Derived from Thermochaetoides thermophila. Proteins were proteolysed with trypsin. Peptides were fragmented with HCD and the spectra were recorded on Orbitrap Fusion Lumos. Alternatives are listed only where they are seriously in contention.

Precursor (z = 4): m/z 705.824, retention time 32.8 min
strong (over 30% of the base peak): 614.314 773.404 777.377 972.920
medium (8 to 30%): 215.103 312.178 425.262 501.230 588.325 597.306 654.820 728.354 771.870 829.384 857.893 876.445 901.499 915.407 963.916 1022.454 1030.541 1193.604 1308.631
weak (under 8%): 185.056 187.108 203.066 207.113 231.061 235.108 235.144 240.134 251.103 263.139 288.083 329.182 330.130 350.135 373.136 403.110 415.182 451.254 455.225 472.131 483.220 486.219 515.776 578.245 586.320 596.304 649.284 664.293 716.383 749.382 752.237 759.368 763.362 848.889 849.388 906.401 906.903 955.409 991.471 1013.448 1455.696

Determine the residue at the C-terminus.
It is arginine (R).

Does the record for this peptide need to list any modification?
No, none.

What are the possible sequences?
KAEGDLYVDDGDSFDYEKGQYIHR (confidence 99%)

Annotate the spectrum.
y2: 312.178
y3: 425.262
y4: 588.325
y5: 716.383
y6: 773.404
y7: 901.499
y7 2+: 451.254
y8: 1030.541
y8 2+: 515.776
y9: 1193.604
y9 2+: 597.306
y10: 1308.631
y10 2+: 654.820
y11: 1455.696
y11 2+: 728.354
y12 2+: 771.870
y13 2+: 829.384
y14 2+: 857.893
y15 2+: 915.407
y16 2+: 972.920
y17 2+: 1022.454
b3: 329.182
b5: 501.230
b6: 614.314
b7: 777.377
b8: 876.445
b9: 991.471
y12-NH3 2+: 763.362
y14-H2O 2+: 848.889
y14-NH3 2+: 849.388
y15-H2O 2+: 906.401
y16-H2O 2+: 963.916
y17-H2O 2+: 1013.448
b5-H2O: 483.220
b6-H2O: 596.304
b7-H2O: 759.368
a6: 586.320
a7: 749.382
internal-DS-H2O: 185.056
internal-VD-CO: 187.108
internal-DS: 203.066
internal-SF-CO: 207.113
internal-VD: 215.103
internal-DD: 231.061
internal-SF: 235.108
internal-YV-CO: 235.144
internal-YV: 263.139
internal-DDG: 288.083
internal-VDD: 330.130
internal-DSF: 350.135
internal-AEGD: 373.136
internal-DDGD: 403.110
internal-EGDL: 415.182
y15-H2O 2+ isotope: 906.903

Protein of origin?
alpha-glucosidase (CTHT_0064960, G0SG42, Chaetomium thermophilum), residues 856 to 879.